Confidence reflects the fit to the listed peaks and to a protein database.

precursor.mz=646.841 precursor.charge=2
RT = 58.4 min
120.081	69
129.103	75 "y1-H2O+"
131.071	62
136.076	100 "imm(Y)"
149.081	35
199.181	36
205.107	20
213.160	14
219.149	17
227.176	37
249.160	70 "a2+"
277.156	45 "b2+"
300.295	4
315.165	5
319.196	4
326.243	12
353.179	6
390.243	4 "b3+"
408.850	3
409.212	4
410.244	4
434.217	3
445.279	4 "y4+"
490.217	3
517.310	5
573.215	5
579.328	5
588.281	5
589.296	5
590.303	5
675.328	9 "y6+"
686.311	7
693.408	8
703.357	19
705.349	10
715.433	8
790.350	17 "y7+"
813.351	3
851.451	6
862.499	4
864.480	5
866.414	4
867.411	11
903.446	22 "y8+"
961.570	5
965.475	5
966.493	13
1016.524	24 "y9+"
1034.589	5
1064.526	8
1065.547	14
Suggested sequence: YIIIDDDNIAK (very high)
Modified residues: none
Molecular formula: C58H93N13O20
Calculated monoisotopic mass: 1291.6660 Da
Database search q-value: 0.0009
Protein: Probable ATP-dependent 6-phosphofructokinase (PF3D7_0915400, Q8I2Z8)
Protein positions: 897-907
Species: Plasmodium falciparum
Precursor neutral mass: 1291.667 Da
Stretches of unproven order: Y1-I2, N8-K11

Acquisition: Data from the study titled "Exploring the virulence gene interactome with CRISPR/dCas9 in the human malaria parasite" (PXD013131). In terms of species, the sample is from Plasmodium falciparum 3D7. Sample conditions: strain: 3D7. Digestion was done with trypsin. Fragmentation: HCD; instrument: Q Exactive HF-X.